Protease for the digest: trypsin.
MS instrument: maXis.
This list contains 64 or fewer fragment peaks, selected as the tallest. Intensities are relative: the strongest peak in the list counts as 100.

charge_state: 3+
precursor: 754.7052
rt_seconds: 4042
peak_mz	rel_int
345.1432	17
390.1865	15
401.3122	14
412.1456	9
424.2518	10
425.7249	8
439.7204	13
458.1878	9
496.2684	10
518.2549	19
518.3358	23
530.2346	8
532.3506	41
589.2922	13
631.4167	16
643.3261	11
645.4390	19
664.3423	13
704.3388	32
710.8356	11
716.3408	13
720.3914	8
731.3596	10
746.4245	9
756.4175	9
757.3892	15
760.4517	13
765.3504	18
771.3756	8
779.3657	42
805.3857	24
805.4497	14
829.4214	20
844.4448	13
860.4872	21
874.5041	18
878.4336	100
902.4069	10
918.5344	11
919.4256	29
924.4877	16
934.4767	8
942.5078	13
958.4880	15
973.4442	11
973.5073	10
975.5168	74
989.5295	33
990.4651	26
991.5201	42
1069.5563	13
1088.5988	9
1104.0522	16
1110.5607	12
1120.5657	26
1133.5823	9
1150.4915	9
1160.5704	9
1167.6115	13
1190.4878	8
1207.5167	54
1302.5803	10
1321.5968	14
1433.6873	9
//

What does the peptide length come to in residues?
The peptide is 20 residues long.

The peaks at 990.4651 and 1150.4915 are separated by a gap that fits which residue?
Gap: 160.0264 | Match: cysteine (C) with carbamidomethylation | Residue mass: 160.0306

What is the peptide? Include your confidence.
SVAALNC[Carbamidomethyl]IILGC[Carbamidomethyl]ANTWDLDR
Reliability: confident, 99%

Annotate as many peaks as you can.
518.2549: y4, 704.3388: y5 +W, 805.3857: y6 +T, 919.4256: y7 +N, 990.4651: y8 +A, 1150.4915: y9 +C[Carbamidomethyl], 1207.5167: y10 +G, 1433.6873: y12 +IL, 716.3408: b7, 829.4214: b8 +I, 942.5078: b9 +I, 902.4069: y7-NH3, 973.4442: y8-NH3, 1190.4878: y10-NH3, 1302.5803: y11-H2O, 424.2518: b5-H2O, 924.4877: b9-H2O